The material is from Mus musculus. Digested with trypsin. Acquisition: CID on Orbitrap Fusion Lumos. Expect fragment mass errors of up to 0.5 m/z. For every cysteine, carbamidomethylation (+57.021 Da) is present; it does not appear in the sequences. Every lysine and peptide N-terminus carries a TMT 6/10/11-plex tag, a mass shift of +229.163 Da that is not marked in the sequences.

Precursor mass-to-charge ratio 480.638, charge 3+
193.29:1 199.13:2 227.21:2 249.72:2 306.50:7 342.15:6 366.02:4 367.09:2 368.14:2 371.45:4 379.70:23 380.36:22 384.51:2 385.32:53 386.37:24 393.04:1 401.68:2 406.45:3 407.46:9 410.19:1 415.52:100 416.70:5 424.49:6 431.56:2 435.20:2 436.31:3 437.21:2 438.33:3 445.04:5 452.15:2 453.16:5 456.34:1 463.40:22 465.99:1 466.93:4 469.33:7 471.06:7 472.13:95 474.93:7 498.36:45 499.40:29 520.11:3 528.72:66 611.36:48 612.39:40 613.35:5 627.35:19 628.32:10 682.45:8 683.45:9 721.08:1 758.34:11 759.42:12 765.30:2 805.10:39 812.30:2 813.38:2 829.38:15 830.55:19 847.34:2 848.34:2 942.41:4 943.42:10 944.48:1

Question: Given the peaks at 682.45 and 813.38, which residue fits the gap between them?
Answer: The step is 130.93; methionine (M) has residue mass 131.04 and matches it.

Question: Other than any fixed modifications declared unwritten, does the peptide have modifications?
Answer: No reportable modification.

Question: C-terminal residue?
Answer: That is arginine (R).

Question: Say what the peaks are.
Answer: y3 385.32 | y4 498.36 | y4++ 249.72 | y5 611.36 | y5++ 306.50 | y6 682.45 | y7 813.38 | y7++ 407.46 | b4 627.35 | b5 758.34 | b5++ 379.70 | b6 829.38 | b6++ 415.52 | b7 942.41 | b7++ 472.13 | b8++ 528.72 | b2-H2O 438.33

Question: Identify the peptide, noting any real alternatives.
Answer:
- LIGNMALLPLR | 99%

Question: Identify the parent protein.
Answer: Actin-related protein 2/3 complex subunit 3 (Arpc3, Q9JM76), residues 15 to 25.

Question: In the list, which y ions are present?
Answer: y3, y4, y5, y6 and y7.

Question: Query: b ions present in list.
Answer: b4, b5, b6, b7 and b8.